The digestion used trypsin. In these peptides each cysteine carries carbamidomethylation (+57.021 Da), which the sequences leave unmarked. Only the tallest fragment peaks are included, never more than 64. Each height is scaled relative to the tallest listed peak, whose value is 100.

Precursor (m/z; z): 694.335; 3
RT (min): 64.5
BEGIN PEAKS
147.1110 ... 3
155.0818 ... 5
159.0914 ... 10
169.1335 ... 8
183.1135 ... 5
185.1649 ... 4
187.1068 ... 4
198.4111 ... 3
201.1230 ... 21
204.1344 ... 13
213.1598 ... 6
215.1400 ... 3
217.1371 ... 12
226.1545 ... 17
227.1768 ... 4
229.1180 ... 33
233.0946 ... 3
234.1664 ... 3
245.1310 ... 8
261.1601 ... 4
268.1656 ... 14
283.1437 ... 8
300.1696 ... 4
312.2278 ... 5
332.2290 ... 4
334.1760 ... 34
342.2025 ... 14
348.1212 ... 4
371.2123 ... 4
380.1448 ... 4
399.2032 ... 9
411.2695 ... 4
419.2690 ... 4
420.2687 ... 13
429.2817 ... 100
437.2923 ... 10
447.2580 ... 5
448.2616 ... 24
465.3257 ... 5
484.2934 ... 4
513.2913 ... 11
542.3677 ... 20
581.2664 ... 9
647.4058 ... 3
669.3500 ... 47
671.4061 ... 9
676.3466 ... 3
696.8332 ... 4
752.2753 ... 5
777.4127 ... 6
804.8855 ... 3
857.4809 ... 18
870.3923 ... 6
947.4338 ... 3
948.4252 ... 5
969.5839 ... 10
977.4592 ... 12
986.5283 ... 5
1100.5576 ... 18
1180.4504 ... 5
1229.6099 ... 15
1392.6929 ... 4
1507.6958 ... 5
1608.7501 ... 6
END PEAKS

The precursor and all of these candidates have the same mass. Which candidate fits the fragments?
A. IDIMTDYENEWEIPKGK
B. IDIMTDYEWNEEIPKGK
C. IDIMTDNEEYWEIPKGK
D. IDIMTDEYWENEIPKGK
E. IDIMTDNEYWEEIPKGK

Option A: IDIMTDYENEWEIPKGK.

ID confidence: confident, 99%
Matched peaks: 147.1110 y1; 159.0914 W immonium; 187.1068 y2-NH3; 201.1230 a2; 204.1344 y2; 217.1371 IM-CO internal; 226.1545 PK internal; 229.1180 b2; 233.0946 MT internal; 245.1310 IM internal; 332.2290 y3; 342.2025 b3; 348.1212 MTD internal; 380.1448 TDY internal; 411.2695 y4-H2O; 429.2817 y4; 542.3677 y5; 671.4061 y6; 696.8332 y11++; 804.8855 y13++; 857.4809 y7; 870.3923 y14++; 986.5283 y8; 1100.5576 y9; 1229.6099 y10; 1392.6929 y11; 1507.6958 y12; 1608.7501 y13